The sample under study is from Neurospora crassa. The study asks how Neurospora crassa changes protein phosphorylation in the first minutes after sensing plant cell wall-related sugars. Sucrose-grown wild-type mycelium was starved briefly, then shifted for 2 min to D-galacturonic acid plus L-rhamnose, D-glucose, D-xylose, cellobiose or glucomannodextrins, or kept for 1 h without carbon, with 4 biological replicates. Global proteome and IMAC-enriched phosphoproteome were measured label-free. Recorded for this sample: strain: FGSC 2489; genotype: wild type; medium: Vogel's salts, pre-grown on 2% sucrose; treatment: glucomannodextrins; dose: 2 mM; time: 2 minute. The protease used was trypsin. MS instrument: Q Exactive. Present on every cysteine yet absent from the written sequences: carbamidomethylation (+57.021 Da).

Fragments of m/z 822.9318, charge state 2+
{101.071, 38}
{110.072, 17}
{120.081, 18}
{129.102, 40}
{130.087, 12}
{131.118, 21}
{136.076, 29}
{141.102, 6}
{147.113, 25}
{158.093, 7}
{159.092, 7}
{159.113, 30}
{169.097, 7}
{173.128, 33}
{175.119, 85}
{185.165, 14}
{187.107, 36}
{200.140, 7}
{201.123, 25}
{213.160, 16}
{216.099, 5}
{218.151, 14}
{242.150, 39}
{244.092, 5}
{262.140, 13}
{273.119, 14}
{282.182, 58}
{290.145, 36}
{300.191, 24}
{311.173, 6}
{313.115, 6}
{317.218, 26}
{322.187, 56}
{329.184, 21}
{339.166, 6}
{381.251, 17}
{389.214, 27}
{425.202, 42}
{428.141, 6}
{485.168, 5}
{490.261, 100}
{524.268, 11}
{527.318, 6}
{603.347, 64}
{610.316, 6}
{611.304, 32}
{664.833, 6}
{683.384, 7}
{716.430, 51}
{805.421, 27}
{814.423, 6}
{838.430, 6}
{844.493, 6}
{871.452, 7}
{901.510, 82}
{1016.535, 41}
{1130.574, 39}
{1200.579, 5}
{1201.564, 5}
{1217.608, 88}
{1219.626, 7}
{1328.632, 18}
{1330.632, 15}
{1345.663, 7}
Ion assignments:
101.07  immonium Q
158.09  y1-NH3
159.11  a2
169.10  b2-H2O
173.13  internal-SL-CO
175.12  y1
187.11  b2
201.12  internal-SL
216.10  internal-QS
242.15  internal-LQ
273.12  y2-NH3
282.18  b3-H2O
290.15  y2
300.19  b3
311.17  internal-SLQ-H2O
329.18  internal-SLQ
389.21  y3
490.26  y4
603.35  y5
664.83  y12-NH3++
716.43  y6
814.42  parent-NH3++
844.49  y7
901.51  y8
1016.54  y9
1130.57  y10
1200.58  y11-NH3
1217.61  y11
1328.63  y12-NH3
1345.66  y12
Top hit: VSLQSNDGQIITVDR
Match confidence: 99%
Modified residues: none
Chemical formula: C68H117N21O26
Mass error: +0.7 ppm
Share of listed intensity explained: 65%
Backbone bonds with an ion: 13 of 14
Stretches of unproven order: V1-S2